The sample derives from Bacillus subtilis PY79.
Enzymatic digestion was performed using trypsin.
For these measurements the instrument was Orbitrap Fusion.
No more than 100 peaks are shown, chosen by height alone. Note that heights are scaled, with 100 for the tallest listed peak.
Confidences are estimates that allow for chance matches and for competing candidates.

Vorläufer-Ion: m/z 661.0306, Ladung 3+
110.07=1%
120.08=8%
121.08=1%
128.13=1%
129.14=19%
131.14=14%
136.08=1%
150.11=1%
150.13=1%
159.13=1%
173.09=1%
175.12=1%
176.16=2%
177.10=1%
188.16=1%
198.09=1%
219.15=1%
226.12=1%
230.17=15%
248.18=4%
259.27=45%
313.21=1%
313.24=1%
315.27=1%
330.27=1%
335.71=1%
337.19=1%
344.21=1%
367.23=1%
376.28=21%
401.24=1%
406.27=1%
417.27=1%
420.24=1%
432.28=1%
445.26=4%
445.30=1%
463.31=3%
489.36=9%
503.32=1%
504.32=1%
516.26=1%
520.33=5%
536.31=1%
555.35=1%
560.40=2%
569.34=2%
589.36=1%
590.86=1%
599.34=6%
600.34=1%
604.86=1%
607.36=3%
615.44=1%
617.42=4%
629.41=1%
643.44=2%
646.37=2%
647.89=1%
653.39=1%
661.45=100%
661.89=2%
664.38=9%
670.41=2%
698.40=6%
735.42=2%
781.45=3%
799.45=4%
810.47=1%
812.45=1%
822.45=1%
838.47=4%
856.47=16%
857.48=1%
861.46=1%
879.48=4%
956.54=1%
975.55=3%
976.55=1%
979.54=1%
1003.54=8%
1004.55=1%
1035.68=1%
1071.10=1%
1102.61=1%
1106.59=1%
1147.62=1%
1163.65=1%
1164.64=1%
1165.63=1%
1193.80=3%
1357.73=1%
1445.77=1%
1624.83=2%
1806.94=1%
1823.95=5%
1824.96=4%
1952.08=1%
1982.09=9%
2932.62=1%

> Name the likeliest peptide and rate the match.
1. [+229.1629]-NTPGVTGFVGSAGSGSK[+229.1629] [0.99]

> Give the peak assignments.
376.28 (y1), 463.31 (y2), 520.33 (y3), 607.36 (y4), 664.38 (y5), 735.42 (y6), 822.45 (y7), 879.48 (y8), 344.21 (b1), 445.26 (b2), 599.34 (b4), 698.40 (b5), 799.45 (b6), 856.47 (b7), 1003.54 (b8), 1102.61 (b9), 445.30 (y2-H2O), 589.36 (y4-H2O), 646.37 (y5-H2O), 861.46 (y8-H2O), 781.45 (b6-H2O), 838.47 (b7-H2O), 417.27 (a2), 670.41 (a5), 975.55 (a8), 120.08 (imm(F)), 230.17 (tag ion), 128.13 (tag reporter), 129.14 (tag reporter), 131.14 (tag reporter), 121.08 (imm(F) 13C), 600.34 (b4 13C), 857.48 (b7 13C), 976.55 (a8 13C), 1004.55 (b8 13C)

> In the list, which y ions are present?
y1, y2, y3, y4, y5, y6, y7 and y8.

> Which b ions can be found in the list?
b1, b2, b4, b5, b6, b7, b8 and b9.